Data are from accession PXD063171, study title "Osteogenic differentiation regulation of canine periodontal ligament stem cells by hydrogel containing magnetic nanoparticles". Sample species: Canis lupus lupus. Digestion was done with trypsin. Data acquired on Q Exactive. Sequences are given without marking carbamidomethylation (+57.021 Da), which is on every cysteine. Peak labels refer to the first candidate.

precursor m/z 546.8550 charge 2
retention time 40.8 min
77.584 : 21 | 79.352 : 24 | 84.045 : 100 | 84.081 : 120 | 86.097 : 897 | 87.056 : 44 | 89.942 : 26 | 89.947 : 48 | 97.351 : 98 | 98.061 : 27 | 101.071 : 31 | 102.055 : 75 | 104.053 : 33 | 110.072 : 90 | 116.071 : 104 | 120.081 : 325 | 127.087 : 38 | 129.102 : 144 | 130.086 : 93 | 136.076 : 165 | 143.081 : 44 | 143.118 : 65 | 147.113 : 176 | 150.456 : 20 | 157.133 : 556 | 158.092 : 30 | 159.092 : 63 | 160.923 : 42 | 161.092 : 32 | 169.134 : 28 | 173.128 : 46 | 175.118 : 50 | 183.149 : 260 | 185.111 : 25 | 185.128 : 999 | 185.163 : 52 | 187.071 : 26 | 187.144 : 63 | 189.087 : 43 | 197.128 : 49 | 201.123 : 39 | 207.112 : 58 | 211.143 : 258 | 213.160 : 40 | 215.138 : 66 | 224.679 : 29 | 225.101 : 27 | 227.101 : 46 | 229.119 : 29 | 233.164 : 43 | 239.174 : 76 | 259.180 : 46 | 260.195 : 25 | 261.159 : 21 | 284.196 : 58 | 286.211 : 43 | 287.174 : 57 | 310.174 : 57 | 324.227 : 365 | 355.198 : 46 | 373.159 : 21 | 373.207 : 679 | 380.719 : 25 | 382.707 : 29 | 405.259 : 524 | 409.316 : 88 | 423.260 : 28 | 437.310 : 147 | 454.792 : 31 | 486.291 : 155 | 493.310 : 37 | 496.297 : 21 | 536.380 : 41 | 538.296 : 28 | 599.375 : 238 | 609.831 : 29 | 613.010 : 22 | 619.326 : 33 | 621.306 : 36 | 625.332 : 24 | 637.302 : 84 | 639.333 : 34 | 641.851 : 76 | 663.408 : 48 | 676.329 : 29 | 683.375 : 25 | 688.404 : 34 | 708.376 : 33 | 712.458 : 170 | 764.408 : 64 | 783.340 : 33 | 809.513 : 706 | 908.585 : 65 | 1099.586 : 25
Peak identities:
* 84.045 = imm E-H2O
* 84.081 = imm K-NH3
* 86.097 = imm L/I
* 102.055 = imm E
* 129.102 = y1-H2O
* 130.086 = y1-NH3
* 147.113 = y1
* 157.133 = a2
* 169.134 = internal-VP-CO
* 183.149 = internal-PL-CO
* 185.128 = b2
* 185.163 = internal-LV-CO
* 197.128 = internal-VP
* 211.143 = internal-PL
* 213.160 = internal-LV
* 227.101 = internal-PE
* 284.196 = b3
* 324.227 = internal-PLL
* 355.198 = y3-H2O
* 373.207 = y3
* 405.259 = y7++
* 437.310 = internal-PLLL
* 454.792 = y8++
* 486.291 = y4
* 599.375 = y5
* 663.408 = internal-PLLLPE
* 712.458 = y6
* 809.513 = y7
* 908.585 = y8
Plausible peptides: {"ALVPLLLPEK": "99%"}
Modifications: none
Formula: C53H93N11O13
Bond coverage: 7 of 9
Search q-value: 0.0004
Source protein: Mannose-P-dolichol utilization defect 1 protein (MPDU1, A0A8C0Q754)
Observed mass: 1091.695 Da
Order taken from the database: A1-L2, P8-E9